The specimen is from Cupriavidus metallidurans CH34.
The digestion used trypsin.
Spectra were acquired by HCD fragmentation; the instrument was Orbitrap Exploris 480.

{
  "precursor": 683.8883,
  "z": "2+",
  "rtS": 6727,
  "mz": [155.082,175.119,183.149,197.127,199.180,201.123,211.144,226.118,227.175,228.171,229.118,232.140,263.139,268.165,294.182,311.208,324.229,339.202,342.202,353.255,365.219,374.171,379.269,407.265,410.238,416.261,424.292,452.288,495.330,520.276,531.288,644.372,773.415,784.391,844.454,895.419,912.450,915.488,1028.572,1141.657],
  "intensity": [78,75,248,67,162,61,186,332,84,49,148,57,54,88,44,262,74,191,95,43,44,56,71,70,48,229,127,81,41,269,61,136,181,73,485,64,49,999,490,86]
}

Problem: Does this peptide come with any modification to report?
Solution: No, none.

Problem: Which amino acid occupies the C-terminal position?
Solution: Arginine [R].

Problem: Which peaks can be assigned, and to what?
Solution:
155.082 int(GP)
175.119 y1
183.149 int(PL-CO)
199.180 int(LL-CO)
201.123 int(ID-CO)
211.144 int(PL)
226.118 b3
227.175 int(LL)
229.118 int(ID)
232.140 y2
268.165 int(GPL)
311.208 a4
324.229 int(PLL)
339.202 b4
416.261 y4
424.292 a5
452.288 b5
531.288 y5
644.372 y6
773.415 y7
844.454 y8
915.488 y9
1028.572 y10
1141.657 y11

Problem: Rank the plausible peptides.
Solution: AGPLLAAEIDALGR, probability 0.99

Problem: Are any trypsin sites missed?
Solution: No.